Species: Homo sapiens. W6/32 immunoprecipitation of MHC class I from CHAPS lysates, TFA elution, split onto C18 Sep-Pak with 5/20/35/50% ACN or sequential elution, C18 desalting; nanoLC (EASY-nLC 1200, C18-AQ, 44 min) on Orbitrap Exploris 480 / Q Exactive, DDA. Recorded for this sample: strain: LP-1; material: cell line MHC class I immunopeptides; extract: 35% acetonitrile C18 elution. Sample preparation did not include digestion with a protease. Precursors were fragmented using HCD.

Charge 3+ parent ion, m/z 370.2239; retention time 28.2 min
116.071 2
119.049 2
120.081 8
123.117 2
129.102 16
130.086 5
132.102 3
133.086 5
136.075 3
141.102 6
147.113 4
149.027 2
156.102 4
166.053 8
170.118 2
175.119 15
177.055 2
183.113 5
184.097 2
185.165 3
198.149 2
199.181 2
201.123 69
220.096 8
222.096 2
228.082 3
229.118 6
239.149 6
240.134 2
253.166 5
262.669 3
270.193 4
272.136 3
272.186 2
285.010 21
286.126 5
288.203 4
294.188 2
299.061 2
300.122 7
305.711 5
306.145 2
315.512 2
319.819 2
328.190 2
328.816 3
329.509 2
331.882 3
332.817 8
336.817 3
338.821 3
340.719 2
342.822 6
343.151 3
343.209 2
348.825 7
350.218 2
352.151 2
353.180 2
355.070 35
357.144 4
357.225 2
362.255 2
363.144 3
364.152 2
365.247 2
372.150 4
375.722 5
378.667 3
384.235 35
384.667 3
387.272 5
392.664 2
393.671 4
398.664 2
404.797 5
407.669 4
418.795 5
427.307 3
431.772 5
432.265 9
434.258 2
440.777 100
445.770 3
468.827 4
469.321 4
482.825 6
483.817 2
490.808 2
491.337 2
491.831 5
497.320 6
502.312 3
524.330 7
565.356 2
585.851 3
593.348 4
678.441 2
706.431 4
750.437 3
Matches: {"DLLSRHVIR": "secure"}
Mods: none; Precursor mass error: -1.3 ppm; Matched intensity: 46%; Cleavages seen: 8 of 8; Organism: Homo sapiens; Precursor neutral mass: 1107.650 Da
What each peak is:
mz,ion
440.777,y7++
201.123,a2
384.235,y6++
175.119,y1
432.265,y7-NH3++
524.330,y4
229.118,b2
497.320,y8++
387.272,y3
431.772,y7-H2O++
375.722,y6-NH3++
288.203,y2
270.193,y2-H2O
331.882,y8+++
262.669,y4++
750.437,y6-NH3
357.225,LSR internal
340.719,y5++
294.188,y7+++
350.218,HVI internal